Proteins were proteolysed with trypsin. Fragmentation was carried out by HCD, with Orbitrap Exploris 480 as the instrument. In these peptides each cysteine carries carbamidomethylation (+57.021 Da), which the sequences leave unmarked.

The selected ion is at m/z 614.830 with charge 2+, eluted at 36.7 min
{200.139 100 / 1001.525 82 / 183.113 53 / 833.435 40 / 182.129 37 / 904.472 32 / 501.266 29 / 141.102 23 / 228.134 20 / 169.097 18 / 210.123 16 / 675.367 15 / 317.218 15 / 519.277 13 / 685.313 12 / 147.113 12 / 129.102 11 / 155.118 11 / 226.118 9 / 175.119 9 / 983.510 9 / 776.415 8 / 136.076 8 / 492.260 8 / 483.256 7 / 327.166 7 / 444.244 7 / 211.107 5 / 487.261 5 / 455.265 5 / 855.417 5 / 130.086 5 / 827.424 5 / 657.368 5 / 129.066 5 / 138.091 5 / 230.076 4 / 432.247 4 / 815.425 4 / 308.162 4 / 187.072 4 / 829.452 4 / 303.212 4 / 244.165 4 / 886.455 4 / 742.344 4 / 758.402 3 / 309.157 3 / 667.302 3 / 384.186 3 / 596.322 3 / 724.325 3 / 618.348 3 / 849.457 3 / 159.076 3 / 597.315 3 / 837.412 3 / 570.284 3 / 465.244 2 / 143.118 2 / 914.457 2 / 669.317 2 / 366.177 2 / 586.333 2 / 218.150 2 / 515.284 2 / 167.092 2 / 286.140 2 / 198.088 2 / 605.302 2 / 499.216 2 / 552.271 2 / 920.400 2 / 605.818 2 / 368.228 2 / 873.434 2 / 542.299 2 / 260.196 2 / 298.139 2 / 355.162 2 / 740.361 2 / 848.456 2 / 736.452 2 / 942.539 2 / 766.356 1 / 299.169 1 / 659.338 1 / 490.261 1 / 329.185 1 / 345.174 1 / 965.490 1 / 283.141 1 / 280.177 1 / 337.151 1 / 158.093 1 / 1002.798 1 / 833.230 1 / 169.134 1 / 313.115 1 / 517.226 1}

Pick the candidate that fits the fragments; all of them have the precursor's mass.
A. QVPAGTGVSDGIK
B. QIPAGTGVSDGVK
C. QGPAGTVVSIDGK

The answer is A. Per candidate, the matched b and y ions number 13 for A, 1 for B and 5 for C.

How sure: very strong, 99%
Marked peaks:
| m/z | ion |
|---|---|
| 129.066 | int(AG) |
| 129.102 | y1-H2O |
| 130.086 | y1-NH3 |
| 141.102 | int(PA-CO) |
| 147.113 | y1 |
| 159.076 | int(GT) |
| 169.097 | int(PA) |
| 200.139 | a2 |
| 210.123 | b2-H2O |
| 211.107 | b2-NH3 |
| 226.118 | int(PAG) |
| 228.134 | b2 |
| 260.196 | y2 |
| 286.140 | int(DGI) |
| 308.162 | b3-NH3 |
| 317.218 | y3 |
| 327.166 | int(PAGT) |
| 329.185 | y7-H2O^2 |
| 345.174 | int(TGVS) |
| 384.186 | int(PAGTG) |
| 432.247 | y4 |
| 483.256 | int(PAGTGV) |
| 492.260 | y11-H2O^2 |
| 501.266 | y11^2 |
| 519.277 | y5 |
| 618.348 | y6 |
| 675.367 | y7 |
| 758.402 | y8-H2O |
| 776.415 | y8 |
| 815.425 | y9-H2O |
| 833.435 | y9 |
| 886.455 | y10-H2O |
| 904.472 | y10 |
| 983.510 | y11-H2O |
| 1001.525 | y11 |